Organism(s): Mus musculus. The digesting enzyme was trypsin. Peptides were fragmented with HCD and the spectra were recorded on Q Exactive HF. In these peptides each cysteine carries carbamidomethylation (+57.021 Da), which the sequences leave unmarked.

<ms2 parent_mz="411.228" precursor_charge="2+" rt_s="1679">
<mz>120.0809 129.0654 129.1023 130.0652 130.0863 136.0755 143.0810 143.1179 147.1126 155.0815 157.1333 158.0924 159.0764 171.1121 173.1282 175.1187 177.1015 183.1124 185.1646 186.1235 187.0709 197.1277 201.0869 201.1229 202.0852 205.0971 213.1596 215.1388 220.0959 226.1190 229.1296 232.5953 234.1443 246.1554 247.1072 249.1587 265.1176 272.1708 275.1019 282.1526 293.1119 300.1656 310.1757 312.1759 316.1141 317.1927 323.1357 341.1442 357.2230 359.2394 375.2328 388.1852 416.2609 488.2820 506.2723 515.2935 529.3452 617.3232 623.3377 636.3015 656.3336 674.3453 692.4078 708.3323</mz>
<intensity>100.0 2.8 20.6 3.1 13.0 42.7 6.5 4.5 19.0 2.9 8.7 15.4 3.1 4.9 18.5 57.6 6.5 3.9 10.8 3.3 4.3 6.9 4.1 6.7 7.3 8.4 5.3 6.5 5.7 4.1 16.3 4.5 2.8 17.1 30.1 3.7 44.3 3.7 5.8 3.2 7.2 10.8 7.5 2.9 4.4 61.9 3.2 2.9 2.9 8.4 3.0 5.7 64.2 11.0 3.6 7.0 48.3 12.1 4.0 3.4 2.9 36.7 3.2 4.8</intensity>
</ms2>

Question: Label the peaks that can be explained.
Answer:
immonium Y	136.0755
int. AA	143.0810
int. VA-CO	143.1179
y1-NH3	158.0924
int. VA	171.1121
y1	175.1187
int. LV-CO	185.1646
int. LV	213.1596
y2-NH3	229.1296
y2	246.1554
a2	265.1176
b2-H2O	275.1019
b2	293.1119
y3-NH3	300.1656
y3	317.1927
b3-H2O	388.1852
y4	416.2609
y5	529.3452
y6	692.4078

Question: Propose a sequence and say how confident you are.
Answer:
1) EYLVAAR [secure]
Likely co-fragmented peptide: FGEEIAR/2 at m/z 411.21, with b2 205.0971, y3 359.2394, y4 488.2820, y5 617.3232, y6 674.3453